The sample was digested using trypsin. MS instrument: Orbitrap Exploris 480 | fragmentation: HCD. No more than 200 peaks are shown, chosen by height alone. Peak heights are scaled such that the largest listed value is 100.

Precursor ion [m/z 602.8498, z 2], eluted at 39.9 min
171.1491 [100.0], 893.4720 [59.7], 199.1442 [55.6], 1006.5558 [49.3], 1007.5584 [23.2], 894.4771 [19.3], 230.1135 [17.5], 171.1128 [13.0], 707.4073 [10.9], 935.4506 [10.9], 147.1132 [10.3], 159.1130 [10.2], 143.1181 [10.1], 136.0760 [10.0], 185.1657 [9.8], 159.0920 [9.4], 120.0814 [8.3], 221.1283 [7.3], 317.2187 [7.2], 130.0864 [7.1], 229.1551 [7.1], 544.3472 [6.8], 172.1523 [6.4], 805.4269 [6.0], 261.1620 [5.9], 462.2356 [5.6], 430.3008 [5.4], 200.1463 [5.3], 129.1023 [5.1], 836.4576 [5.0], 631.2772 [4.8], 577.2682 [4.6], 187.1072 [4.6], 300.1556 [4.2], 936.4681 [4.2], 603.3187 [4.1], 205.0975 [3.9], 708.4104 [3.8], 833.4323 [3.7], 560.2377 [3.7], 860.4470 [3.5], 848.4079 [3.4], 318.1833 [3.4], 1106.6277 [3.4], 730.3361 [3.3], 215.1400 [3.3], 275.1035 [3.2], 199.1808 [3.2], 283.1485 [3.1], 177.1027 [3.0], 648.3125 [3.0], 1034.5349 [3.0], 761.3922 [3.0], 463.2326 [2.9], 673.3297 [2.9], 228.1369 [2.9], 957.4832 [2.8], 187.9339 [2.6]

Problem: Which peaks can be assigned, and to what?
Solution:
129.1023,y1-18
130.0864,y1-17
136.0760,imm Y
143.1181,int. LG-28
147.1132,y1
171.1128,int. LG
171.1491,a2
172.1523,a2+i
199.1442,b2
200.1463,b2+i
229.1551,y2-17
300.1556,int. LGE
317.2187,y3
430.3008,y4
462.2356,int. YNLA
544.3472,y5
707.4073,y6
708.4104,y6+i
836.4576,y7
893.4720,y8
894.4771,y8+i
1006.5558,y9
1007.5584,y9+i

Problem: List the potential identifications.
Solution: VVLGEYNLAVK, high

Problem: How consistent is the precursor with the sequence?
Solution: We calculate m/z 602.8504, so the error is -1.1 ppm.

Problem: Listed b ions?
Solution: b2.

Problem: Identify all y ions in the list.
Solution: y1, y3, y4, y5, y6, y7, y8 and y9.